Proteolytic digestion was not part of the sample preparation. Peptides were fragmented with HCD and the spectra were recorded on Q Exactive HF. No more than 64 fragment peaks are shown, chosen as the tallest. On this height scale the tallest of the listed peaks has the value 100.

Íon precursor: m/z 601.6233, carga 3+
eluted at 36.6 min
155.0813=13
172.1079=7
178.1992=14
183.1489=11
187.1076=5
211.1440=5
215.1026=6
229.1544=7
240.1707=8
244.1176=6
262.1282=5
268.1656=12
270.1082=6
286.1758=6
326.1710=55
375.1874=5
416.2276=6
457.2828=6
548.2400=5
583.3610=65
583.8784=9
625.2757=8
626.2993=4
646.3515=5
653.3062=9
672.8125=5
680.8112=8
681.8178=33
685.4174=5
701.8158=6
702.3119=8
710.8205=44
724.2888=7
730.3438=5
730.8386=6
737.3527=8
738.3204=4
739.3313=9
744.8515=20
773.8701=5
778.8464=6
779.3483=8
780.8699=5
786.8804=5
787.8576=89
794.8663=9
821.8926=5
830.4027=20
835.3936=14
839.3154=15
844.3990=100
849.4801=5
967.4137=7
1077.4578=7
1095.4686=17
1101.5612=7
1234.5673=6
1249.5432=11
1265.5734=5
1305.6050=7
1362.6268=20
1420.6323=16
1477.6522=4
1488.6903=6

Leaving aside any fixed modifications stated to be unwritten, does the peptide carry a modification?
Negative.

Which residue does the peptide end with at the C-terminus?
P (proline).

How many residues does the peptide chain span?
The peptide has 16 residues.

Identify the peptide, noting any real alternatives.
VDDQEHDKQPLDPGLP
Estimated confidence: 99%
Other candidates: none close

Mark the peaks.
155.0813: PG internal | 187.1076: a2+ | 211.1440: y2-H2O+ | 215.1026: b2+ | 229.1544: y2+ | 268.1656: y3-H2O+ | 270.1082: DPG internal | 286.1758: y3+ | 326.1710: PLD internal | 548.2400: b9++ | 653.3062: b11++ | 701.8158: b12-H2O++ | 702.3119: b12-NH3++ | 710.8205: b12++ | 724.2888: b6+ | 778.8464: b14-H2O++ | 779.3483: b14-NH3++ | 787.8576: b14++ | 835.3936: b15-H2O++ | 839.3154: b7+ | 844.3990: b15++ | 967.4137: b8+ | 1077.4578: b9-H2O+ | 1095.4686: b9+ | 1305.6050: b11+ | 1420.6323: b12+